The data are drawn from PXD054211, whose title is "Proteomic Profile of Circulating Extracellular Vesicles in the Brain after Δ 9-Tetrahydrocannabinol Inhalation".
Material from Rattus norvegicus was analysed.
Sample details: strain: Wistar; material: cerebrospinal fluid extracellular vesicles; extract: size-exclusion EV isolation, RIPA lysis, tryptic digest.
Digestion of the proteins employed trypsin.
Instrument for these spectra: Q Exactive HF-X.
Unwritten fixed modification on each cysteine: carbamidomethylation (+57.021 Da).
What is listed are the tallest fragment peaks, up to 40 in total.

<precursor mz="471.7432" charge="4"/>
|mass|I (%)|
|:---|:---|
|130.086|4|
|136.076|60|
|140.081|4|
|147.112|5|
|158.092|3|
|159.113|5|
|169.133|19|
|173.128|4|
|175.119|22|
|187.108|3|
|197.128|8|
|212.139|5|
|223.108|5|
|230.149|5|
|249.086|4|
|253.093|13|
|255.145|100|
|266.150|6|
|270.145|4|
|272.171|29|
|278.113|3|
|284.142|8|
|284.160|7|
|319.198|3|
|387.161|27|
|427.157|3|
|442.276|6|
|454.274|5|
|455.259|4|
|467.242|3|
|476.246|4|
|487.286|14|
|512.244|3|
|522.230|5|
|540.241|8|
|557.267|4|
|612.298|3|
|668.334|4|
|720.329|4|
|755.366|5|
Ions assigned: {"y1 +K": 147.112, "y3 +TA": 319.198, "y5 +PA": 487.286, "y9(2+)": 467.242, "b2 +HD": 253.093, "b4 +SS": 427.157, "b5 +L": 540.241, "b6 +K": 668.334, "b9(2+) +PVS": 476.246, "y1-NH3": 130.086, "y4-NH3(2+)": 187.108, "y6-NH3(2+)": 284.142, "b5-H2O": 522.230, "a5": 512.244, "internal PVS-H2O": 266.150, "internal PAT": 270.145, "internal PVS": 284.160, "immonium Y": 136.076}
Peptide matches:
1. HDSSLKPVSVSYN[Ammonia-loss]PATAK - 0.35